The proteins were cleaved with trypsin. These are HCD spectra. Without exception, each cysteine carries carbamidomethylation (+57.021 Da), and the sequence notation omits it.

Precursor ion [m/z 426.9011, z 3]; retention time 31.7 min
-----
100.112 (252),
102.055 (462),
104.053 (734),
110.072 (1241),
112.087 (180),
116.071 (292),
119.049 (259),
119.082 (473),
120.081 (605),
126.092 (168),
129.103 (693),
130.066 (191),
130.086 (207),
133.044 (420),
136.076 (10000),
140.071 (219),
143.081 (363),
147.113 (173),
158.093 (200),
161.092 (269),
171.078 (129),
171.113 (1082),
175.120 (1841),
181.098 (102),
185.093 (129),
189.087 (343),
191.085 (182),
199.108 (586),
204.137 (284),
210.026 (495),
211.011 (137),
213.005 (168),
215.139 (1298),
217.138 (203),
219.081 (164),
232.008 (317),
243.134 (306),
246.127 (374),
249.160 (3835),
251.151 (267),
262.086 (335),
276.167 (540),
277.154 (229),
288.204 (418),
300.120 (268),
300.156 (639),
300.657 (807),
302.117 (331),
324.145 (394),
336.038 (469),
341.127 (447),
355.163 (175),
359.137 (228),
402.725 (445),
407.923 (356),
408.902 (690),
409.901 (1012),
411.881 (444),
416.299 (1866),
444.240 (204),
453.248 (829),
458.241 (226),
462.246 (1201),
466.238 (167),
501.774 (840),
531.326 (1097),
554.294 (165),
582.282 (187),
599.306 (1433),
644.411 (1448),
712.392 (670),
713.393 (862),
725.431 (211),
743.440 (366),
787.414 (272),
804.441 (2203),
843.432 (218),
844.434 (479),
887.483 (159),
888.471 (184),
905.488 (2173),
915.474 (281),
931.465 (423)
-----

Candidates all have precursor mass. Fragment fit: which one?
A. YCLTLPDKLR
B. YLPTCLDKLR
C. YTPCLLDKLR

YLPTCLDKLR, option B. Matched fragment ions of the b and y series: 4 for A, 11 for B and 5 for C.

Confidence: 0.99
Assigned peaks: imm. R-NH3 (112.09), imm. C(cam) (133.04), imm. Y (136.08), y1-NH3 (158.09), int. PT-CO (171.11), y1 (175.12), int. PT-H2O (181.10), int. PT (199.11), a2 (249.16), int. TC (262.09), b2 (277.15), y2 (288.20), int. PTC-H2O (341.13), int. PTC (359.14), y6++ (402.73), y3 (416.30), y7-H2O++ (444.24), y7++ (453.25), y8++ (501.77), y4 (531.33), y5 (644.41), y6-NH3 (787.41), y6 (804.44), y7-H2O (887.48), y7-NH3 (888.47), y7 (905.49)